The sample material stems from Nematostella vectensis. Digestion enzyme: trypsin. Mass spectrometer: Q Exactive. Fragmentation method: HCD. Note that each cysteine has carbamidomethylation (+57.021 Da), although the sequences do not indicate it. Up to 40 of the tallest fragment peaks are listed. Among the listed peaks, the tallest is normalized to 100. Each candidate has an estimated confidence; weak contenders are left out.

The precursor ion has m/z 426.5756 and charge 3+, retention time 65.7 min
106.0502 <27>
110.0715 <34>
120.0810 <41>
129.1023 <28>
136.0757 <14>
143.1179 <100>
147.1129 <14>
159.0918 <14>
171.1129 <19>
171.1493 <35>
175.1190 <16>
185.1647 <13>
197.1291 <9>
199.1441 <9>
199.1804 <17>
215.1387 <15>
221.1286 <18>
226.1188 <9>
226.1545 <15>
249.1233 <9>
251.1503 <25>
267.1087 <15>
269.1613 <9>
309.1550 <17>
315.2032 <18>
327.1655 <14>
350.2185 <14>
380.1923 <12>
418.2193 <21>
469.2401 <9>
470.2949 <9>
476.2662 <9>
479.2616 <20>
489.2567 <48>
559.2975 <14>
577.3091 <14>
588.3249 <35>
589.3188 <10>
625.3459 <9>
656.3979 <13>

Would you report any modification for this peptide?
None to report.

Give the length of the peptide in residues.
A total of 11 residues.

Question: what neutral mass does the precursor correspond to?
1276.705 Da, which is the difference m/z − 1.00728 multiplied by 3.

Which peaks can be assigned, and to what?
immonium H	110.0715
immonium W	159.0918
y1	175.1190
b2	251.1503
PQT-H2O internal	309.1550
PQT internal	327.1655
y3	418.2193
b4	476.2662
y4	489.2567
b5-H2O	559.2975
b5	577.3091
y5	588.3249

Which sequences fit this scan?
IHPQTIVAGWR, 99%

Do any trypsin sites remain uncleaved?
Missed sites: 0.

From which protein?
T-complex protein 1 subunit beta (NEMVEDRAFT_v1g191440, A7SMT1), residues 119 to 129; it is shared, with other genes numbering 2.